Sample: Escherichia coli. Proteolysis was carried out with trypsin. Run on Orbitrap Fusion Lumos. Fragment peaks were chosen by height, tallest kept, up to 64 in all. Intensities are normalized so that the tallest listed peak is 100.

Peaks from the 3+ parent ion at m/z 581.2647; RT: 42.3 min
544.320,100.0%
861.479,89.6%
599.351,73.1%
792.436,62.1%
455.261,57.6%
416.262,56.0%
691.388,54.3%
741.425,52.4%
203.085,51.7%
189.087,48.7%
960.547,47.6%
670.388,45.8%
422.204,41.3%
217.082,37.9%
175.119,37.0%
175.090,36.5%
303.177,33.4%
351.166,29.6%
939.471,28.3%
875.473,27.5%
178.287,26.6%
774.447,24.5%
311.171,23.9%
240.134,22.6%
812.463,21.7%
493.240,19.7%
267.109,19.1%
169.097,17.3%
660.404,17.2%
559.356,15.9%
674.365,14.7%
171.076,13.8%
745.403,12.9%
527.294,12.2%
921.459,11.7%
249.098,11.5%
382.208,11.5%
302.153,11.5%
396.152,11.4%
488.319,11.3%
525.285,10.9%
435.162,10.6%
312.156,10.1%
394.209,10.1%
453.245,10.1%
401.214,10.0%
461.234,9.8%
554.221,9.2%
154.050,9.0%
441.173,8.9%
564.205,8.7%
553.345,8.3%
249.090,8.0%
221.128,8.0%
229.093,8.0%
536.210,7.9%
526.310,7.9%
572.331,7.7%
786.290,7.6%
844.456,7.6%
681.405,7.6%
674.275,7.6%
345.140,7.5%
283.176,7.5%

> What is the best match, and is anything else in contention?
* SEQNNTEM[Oxidation]TFQIQR, confident

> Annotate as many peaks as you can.
175.12 y1
303.18 y2
416.26 y3
544.32 y4
691.39 y5
792.44 y6
939.47 y7
217.08 b2
345.14 b3
674.28 b6
526.31 y4-H2O
527.29 y4-NH3
674.37 y5-NH3
875.47 y7-CH4SO
921.46 y7-H2O
461.23 y7-H2O^2
441.17 b4-H2O
786.29 b7-NH3
189.09 a2